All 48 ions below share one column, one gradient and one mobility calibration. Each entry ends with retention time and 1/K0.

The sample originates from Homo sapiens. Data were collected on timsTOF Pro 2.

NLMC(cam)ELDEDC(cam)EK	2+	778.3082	57.8	1.033
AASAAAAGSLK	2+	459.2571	57.4	0.823
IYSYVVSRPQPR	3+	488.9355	43.1	0.851
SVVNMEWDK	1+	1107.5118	57.1	1.418
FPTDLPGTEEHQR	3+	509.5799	48.2	0.835
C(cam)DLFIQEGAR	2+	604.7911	56.5	0.926
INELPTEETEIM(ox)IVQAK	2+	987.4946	73.1	1.179
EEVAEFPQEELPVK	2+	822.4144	70.2	1.070
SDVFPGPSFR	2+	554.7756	61.8	0.883
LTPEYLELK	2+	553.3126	62.9	0.898
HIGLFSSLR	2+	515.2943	57.6	0.907
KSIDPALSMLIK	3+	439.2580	70.6	0.807
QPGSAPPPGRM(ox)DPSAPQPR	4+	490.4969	33.0	0.864
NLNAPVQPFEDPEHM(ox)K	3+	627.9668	56.9	0.892
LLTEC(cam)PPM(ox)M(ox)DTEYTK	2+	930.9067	51.6	1.139
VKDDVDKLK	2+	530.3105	31.2	0.889
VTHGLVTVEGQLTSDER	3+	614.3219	55.0	0.893
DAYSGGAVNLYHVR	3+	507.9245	54.8	0.885
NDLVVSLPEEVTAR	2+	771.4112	75.2	1.043
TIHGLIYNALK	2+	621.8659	58.9	0.976
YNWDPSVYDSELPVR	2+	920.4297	80.1	1.095
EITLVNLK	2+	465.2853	62.2	0.845
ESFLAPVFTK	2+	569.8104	74.7	0.901
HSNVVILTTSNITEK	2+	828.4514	54.8	1.110
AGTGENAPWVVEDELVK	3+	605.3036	77.2	0.885
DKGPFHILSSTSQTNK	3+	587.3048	47.5	0.851
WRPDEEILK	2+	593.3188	55.2	0.942
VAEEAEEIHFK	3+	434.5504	44.9	0.790
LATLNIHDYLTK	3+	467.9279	66.6	0.811
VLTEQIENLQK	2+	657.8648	57.0	0.992
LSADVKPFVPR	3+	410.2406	54.8	0.828
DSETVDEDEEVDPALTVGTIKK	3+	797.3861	65.8	1.030
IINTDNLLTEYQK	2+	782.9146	68.3	1.071
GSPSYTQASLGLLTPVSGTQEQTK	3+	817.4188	75.9	0.993
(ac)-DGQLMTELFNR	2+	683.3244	72.9	0.982
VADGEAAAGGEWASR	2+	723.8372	43.2	1.014
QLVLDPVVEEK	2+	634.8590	65.6	0.993
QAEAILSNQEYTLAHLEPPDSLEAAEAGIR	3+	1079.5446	87.9	1.139
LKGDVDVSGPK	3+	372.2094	30.5	0.768
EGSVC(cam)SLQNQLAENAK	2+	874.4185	56.1	1.117
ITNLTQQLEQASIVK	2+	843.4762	74.3	1.085
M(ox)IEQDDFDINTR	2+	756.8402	56.2	1.030
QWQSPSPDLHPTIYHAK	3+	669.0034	54.6	0.917
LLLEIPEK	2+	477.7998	67.4	0.844
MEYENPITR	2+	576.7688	49.3	0.929
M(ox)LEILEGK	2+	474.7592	55.0	0.843
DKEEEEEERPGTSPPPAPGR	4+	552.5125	31.9	0.917
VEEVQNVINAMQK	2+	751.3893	65.8	1.037